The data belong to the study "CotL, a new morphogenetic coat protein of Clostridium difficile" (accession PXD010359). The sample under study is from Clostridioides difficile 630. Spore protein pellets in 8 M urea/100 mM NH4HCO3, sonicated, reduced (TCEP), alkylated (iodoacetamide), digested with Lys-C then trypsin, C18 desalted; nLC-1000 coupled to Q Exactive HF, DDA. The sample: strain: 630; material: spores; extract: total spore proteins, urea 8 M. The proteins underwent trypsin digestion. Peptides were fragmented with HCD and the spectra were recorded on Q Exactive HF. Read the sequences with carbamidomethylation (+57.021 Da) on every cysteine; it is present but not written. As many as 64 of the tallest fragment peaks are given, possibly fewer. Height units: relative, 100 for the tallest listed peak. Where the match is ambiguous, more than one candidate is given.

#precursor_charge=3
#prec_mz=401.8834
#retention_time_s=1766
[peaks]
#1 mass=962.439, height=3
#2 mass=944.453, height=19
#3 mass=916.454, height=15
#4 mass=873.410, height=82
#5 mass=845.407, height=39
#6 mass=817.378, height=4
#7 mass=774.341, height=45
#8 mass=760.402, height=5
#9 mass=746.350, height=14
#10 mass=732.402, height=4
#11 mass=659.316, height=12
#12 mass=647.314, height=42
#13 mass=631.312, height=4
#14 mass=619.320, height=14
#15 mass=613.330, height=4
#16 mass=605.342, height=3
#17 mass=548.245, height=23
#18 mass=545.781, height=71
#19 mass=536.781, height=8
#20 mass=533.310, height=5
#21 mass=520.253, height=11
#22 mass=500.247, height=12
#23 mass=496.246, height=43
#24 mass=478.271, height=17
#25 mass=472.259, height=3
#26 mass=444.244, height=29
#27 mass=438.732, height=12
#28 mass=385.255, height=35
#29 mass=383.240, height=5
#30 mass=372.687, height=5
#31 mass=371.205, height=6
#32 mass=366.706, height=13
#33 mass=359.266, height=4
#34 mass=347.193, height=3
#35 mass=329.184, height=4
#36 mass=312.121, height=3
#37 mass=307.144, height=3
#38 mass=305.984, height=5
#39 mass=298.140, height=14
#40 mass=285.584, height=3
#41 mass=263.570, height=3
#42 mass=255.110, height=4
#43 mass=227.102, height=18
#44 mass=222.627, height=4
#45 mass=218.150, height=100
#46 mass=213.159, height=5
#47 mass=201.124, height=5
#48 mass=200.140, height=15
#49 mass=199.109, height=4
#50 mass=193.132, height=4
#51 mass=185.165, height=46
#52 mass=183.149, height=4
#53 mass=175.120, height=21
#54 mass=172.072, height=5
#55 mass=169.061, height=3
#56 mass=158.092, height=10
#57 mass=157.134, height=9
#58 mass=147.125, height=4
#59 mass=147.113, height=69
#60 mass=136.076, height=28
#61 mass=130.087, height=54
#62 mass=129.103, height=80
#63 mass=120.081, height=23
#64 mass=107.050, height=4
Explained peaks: {"218.150": "y2", "129.103": "y1-H2O", "545.781": "y9(2+)", "147.113": "y1", "130.087": "y1-NH3", "185.165": "a2", "496.246": "y8(2+)", "444.244": "y4", "548.245": "internal DREF", "120.081": "imm F", "227.102": "internal PE", "200.140": "y2-H2O", "298.140": "internal PEA", "500.247": "internal VDRE", "438.732": "y7(2+)", "371.205": "internal VDR", "201.124": "y2-NH3", "213.159": "b2", "760.402": "b6", "732.402": "a6", "329.184": "y3-H2O", "613.330": "b5", "222.627": "y4(2+)", "199.109": "internal PE-CO", "347.193": "y3"}
Putative IDs:
1. IVDREFPEAK: very strong, 99%
Formula: C54H86N14O17
Calculated mass: 1202.6295 Da
Precursor mass error: -1.0 ppm
Cleavages seen: 8 of 9
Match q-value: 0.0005
Taxon: Clostridioides difficile
Measured neutral mass: 1202.628 Da